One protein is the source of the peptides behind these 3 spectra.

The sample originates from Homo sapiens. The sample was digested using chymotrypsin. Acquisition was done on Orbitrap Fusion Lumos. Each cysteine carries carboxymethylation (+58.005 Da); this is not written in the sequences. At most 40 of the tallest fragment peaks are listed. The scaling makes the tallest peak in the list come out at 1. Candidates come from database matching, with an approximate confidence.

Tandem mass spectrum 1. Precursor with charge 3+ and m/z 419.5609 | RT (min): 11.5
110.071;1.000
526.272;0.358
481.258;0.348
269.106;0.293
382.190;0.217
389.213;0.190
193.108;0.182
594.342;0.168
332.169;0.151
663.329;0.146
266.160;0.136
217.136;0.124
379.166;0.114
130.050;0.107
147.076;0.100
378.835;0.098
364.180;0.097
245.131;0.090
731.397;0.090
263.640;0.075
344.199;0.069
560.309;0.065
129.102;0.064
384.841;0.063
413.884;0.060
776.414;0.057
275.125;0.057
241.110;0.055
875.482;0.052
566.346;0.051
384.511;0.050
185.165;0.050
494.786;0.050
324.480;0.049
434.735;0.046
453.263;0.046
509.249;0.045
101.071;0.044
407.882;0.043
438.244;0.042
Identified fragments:
mz,ion
147.076,y1 +Q
389.213,y4 +KGG
526.272,y5 +H
263.640,y5++
663.329,y6 +H
332.169,y6++
776.414,y7 +I
875.482,y8 +V
438.244,y8++
494.786,y9++ +I
560.309,y10++ +M
269.106,b2 +HM
382.190,b3 +I
481.258,b4 +V
594.342,b5 +I
731.397,b6 +H
434.735,b7++ +H
130.050,y1-NH3
509.249,y5-NH3
364.180,b3-H2O
241.110,a2
453.263,a4
566.346,a5
413.884,prec-NH3+++
217.136,internal-MI-CO
245.131,internal-MI
266.160,internal-HK
275.125,internal-HH
344.199,internal-MIV
101.071,imm(Q)
110.071,imm(H)
Call: HMIVIHHKGGQ (prob. 0.99)

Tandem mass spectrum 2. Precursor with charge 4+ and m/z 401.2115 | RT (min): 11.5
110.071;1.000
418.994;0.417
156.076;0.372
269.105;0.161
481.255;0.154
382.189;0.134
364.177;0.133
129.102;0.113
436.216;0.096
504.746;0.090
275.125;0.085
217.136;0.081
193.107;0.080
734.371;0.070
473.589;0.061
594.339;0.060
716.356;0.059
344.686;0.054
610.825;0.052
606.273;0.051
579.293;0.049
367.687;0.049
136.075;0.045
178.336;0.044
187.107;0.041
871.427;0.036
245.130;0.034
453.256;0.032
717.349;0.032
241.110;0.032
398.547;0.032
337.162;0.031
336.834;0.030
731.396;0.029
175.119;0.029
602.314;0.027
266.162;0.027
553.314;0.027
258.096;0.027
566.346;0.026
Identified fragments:
mz,ion
156.076,y1 +H
364.177,y3 +AH
275.125,y5++ +GQ
606.273,y6 +G
734.371,y7 +K
367.687,y7++
871.427,y8 +H
436.216,y8++
504.746,y9++ +H
336.834,y9+++
610.825,y11++ +VI
269.105,b2 +HM
382.189,b3 +I
481.255,b4 +V
594.339,b5 +I
731.396,b6 +H
717.349,y7-NH3
602.314,y11-NH3++
241.110,a2
566.346,a5
217.136,internal-MI-CO
245.130,internal-MI
266.162,internal-HK
337.162,internal-QAH
110.071,imm(H)
Call: HMIVIHHKGGQAHH (prob. 0.99)

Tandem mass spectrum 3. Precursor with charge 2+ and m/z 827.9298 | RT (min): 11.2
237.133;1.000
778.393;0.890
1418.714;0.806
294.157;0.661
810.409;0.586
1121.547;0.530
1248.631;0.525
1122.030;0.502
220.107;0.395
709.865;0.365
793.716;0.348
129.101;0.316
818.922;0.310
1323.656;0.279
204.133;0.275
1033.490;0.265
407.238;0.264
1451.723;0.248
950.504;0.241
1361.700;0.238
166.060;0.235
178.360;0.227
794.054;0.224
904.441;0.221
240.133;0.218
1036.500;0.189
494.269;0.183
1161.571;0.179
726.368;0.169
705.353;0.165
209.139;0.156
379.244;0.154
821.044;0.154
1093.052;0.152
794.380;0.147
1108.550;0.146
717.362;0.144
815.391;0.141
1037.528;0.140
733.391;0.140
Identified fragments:
mz,ion
204.133,y2 +KG
705.353,y8
904.441,y10 +QA
1033.490,y11 +E
1161.571,y12 +K
1248.631,y13 +S
1361.700,y14 +L
1418.714,y15 +G
709.865,y15++
778.393,y16++ +H
237.133,b2 +VH
294.157,b3 +G
407.238,b4 +L
494.269,b5 +S
950.504,b9
1037.528,b10 +S
1323.656,b14
1451.723,b15 +Q
726.368,b15++
733.391,b7-H2O
717.362,b15-H2O++
209.139,a2
379.244,a4
818.922,prec-H2O++
Call: VHGLSKEQASASGAQKG (prob. 0.99)

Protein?
Semenogelin-2 (SEMG2, Q02383).

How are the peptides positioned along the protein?
HMIVIHHKGGQ (124-134), HMIVIHHKGGQAHH (124-137), VHGLSKEQASASGAQKG (168-184).

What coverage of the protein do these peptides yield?
31 of 582 residues; coverage 5%.